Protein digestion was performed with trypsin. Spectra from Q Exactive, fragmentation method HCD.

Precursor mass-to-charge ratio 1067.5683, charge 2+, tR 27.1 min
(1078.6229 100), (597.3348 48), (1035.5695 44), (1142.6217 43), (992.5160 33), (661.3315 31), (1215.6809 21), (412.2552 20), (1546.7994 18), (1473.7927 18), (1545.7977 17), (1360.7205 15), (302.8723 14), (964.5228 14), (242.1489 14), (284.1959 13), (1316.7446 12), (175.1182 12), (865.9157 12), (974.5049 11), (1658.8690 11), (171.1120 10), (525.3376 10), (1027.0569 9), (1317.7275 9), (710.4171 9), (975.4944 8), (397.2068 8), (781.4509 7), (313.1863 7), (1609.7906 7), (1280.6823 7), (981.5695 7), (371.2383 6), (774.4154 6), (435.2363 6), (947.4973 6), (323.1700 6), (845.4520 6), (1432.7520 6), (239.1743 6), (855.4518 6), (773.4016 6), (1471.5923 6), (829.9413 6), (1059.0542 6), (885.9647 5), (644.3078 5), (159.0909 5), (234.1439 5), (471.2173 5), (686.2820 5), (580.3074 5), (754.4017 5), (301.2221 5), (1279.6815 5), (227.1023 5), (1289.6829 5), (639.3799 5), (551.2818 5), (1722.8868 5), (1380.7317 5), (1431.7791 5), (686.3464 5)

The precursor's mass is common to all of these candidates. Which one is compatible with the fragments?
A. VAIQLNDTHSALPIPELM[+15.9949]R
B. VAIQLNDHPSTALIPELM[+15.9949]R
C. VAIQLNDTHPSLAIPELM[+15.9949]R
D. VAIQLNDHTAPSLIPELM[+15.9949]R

Candidate C. Matched fragment ions of the b and y series: 19 for A, 15 for B, 21 for C and 17 for D.

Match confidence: near certain, 99%
Ions assigned: 1078.6229 [y10-CH4SO]; 597.3348 [y5-CH4SO]; 1035.5695 [precursor-CH4SO 2+]; 1142.6217 [y10]; 992.5160 [b9]; 661.3315 [y5]; 1215.6809 [y11-CH4SO]; 412.2552 [b4]; 1546.7994 [y14-CH4SO isotope]; 1473.7927 [b14]; 1545.7977 [y14-CH4SO]; 1360.7205 [b13]; 964.5228 [a9]; 284.1959 [b3]; 175.1182 [y1]; 974.5049 [b9-H2O]; 171.1120 [b2]; 525.3376 [b5]; 710.4171 [y6-CH4SO]; 975.4944 [b9-NH3]; 781.4509 [y7-CH4SO]; 313.1863 [int(AIQ)]; 1609.7906 [y14]; 1280.6823 [y11 isotope]; 981.5695 [y9-CH4SO]; 371.2383 [y3-CH4SO]; 774.4154 [y6]; 435.2363 [y3]; 845.4520 [y7]; 855.4518 [b8]; 1059.0542 [precursor-NH3 2+]; 644.3078 [y5-NH3]; 471.2173 [int(QLND)]; 754.4017 [b7]; 1279.6815 [y11]; 1289.6829 [b12]; 639.3799 [b6]; 1722.8868 [y15]; 1380.7317 [y12]